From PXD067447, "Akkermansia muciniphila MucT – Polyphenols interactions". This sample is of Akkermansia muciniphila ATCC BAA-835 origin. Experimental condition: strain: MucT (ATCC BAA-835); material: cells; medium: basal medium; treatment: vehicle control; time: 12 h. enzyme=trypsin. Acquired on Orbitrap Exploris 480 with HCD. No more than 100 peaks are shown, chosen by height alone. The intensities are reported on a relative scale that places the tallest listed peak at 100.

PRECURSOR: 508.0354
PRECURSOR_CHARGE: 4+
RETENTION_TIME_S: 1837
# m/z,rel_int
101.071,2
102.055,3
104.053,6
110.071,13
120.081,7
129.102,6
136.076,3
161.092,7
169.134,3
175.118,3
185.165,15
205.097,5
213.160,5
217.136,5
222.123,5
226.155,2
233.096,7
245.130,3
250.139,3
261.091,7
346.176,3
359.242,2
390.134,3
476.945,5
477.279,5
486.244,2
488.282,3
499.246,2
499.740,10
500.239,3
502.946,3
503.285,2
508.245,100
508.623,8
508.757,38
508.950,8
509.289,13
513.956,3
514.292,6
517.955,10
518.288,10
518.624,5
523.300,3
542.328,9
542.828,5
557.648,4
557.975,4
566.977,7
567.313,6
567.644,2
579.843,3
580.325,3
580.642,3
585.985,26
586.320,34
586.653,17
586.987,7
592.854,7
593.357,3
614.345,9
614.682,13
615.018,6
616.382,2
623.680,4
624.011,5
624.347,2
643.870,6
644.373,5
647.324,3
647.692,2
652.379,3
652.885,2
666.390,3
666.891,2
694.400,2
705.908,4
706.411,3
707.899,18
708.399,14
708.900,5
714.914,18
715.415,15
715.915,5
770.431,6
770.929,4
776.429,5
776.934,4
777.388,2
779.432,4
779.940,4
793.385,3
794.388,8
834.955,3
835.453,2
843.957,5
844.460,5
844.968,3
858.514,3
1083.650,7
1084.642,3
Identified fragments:
- y2, 161.092
- b4^2, 250.139
- b9^2, 523.300
- b10^2, 579.843
- b11^2, 643.870
- b12^2, 707.899
- b13^2, 776.429
- b13^3, 517.955
- b14^3, 566.977
- b15^3, 585.985
- b16^3, 623.680
- b9-H2O^2, 514.292
- imm(Q), 101.071
- imm(H), 110.071
- imm(F), 120.081
- b13^3 13C, 518.288
- b13^3 13C2, 518.624
- b14^3 13C, 567.313
- b14^3 13C2, 567.644
- b15^3 13C, 586.320
- b15^3 13C2, 586.653
- b15^3 13C3, 586.987
- b16^3 13C, 624.011
- b16^3 13C2, 624.347
- b11^2 13C, 644.373
- b12^2 13C, 708.399
- b12^2 13C2, 708.900
- b13^2 13C, 776.934
Assignment: ARRDKIFASIQQHFGIAA [99%]
Mods: none
Molecular formula: C91H145N29O24
Monoisotopic mass: 2028.1017 Da
Share of listed intensity explained: 33%
Bonds covered: 9 of 17
Protein match: Uncharacterized protein (Amuc_1188, B2URC8)
Location: 57-74
Protein's organism: Akkermansia muciniphila
Stretches of unproven order: A1-D4, K5-S9